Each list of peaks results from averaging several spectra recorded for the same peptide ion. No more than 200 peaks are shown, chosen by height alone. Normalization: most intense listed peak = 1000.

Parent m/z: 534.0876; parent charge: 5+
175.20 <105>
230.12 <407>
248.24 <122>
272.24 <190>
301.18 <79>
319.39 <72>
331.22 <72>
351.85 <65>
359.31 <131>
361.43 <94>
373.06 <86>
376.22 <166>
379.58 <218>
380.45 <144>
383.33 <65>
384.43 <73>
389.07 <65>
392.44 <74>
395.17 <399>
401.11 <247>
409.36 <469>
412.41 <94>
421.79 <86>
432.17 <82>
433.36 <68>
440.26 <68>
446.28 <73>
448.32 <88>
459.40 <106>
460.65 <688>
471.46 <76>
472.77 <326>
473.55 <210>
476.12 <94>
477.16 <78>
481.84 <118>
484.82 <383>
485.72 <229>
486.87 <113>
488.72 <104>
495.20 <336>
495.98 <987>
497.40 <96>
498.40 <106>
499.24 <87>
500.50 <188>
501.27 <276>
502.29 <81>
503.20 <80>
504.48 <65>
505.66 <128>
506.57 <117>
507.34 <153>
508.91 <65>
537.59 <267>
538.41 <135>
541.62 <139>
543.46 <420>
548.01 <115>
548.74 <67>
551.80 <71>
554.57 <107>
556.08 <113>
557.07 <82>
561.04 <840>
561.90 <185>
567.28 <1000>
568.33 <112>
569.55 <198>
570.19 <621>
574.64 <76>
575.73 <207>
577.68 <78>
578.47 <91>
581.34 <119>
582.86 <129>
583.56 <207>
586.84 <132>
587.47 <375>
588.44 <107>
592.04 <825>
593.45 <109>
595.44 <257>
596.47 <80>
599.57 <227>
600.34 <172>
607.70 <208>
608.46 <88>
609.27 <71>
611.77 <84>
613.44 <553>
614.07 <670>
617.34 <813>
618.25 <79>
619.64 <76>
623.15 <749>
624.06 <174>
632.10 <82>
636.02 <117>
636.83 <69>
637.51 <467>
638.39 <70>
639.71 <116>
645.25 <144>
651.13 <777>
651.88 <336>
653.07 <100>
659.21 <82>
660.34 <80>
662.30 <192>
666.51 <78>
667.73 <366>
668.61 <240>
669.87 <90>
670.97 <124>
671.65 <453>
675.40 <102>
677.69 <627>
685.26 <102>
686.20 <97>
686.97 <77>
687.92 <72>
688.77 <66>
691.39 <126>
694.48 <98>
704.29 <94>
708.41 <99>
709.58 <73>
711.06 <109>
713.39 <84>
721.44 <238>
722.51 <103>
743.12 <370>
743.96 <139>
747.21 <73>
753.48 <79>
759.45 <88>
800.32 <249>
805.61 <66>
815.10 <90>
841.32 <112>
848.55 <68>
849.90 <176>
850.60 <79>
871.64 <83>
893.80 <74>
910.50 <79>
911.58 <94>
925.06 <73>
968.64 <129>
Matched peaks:
mz,ion
175.20,y1
272.24,y2
409.36,y3
637.51,y5
871.64,y7
968.64,y8
743.12,y13²⁺
495.98,y13³⁺
359.31,b1
587.47,b3
541.62,b5²⁺
592.04,b6²⁺
567.28,b11³⁺
677.69,b14³⁺
694.48,y12²⁺ or y16³⁺
588.44,b3+i
638.39,y5+i
Peptide candidates:
1) [+229.1629]-ELDK[+229.1629]HTPGYQAPAYVEHPR: 99%
Calculated monoisotopic mass: 2665.4018 Da
Explained intensity: 22%
Backbone bonds with an ion: 10 of 18
Residues the ladder does not order: L2-D3, K4-H5, P7-A11, A13-Y14, V15-E16

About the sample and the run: The sample derives from Zea mays. These are CID spectra. The fragment scans are low resolution (about ±0.5 m/z).